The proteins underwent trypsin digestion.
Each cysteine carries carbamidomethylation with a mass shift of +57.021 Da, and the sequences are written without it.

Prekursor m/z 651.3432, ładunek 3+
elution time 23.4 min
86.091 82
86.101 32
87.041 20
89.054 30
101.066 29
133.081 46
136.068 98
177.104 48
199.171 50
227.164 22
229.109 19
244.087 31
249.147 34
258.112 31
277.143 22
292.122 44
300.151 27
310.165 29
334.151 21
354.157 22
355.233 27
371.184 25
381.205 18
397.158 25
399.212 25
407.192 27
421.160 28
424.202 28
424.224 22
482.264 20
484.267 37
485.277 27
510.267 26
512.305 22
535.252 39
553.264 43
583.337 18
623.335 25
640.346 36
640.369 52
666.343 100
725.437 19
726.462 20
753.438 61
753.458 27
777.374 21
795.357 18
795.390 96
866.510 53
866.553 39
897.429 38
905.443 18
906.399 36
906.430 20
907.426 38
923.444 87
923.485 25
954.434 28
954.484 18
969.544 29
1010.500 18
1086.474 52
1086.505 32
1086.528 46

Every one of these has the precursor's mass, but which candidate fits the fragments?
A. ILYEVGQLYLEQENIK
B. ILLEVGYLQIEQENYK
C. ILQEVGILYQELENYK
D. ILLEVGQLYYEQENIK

It is C, ILQEVGILYQELENYK. Ion types: b and y; matched: 0 for A, 3 for B, 11 for C and 3 for D.

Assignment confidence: almost certain
Labelled peaks: 355.233 is b3 | 407.192 is y3-NH3 | 424.224 is y3 | 484.267 is b4 | 535.252 is y4-H2O | 553.264 is y4 | 583.337 is b5 | 623.335 is b6-NH3 | 640.369 is b6 | 666.343 is y5 | 753.458 is b7 | 777.374 is y6-H2O | 795.390 is y6 | 905.443 is y7-H2O | 906.430 is y7-NH3 | 923.444 is y7 | 1086.505 is y8